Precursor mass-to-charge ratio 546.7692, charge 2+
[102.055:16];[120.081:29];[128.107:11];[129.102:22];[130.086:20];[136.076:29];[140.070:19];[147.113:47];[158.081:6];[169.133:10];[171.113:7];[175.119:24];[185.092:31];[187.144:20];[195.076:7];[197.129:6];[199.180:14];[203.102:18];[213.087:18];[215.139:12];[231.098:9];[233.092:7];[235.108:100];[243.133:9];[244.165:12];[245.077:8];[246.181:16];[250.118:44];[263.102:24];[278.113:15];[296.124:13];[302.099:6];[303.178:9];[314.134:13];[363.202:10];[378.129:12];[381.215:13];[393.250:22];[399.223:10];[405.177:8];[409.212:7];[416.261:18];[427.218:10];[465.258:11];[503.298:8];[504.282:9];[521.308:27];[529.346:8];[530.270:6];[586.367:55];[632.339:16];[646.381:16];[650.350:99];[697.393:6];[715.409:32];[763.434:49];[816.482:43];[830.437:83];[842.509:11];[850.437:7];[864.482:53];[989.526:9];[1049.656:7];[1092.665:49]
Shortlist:
1. DFDEGLLQR (0.99)
Calculated mass: 1091.5247 Da
Intensity explained: 31%
Bonds covered: 7 of 8
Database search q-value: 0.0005
Residues the ladder does not order: D1-F2
Labelled peaks:
* 102.06 = immonium E
* 120.08 = immonium F
* 175.12 = y1
* 235.11 = a2
* 263.10 = b2
* 302.10 = internal DEG
* 303.18 = y2
* 378.13 = b3
* 416.26 = y3
* 529.35 = y4
* 586.37 = y5
* 697.39 = y6-H2O
* 715.41 = y6
* 830.44 = y7

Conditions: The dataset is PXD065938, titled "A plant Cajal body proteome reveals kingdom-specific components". Organism(s): Nicotiana benthamiana. The sample: material: leaf nuclear fractions and isolated Cajal bodies; extract: fluorescence-activated sorted nuclei and particles, crosslink reversed; method: label-free, Orbitrap Exploris 480, top20 HCD; pooled peak list. Digestion was done with trypsin. Charge deconvolution was applied to those fragments whose charge was readable.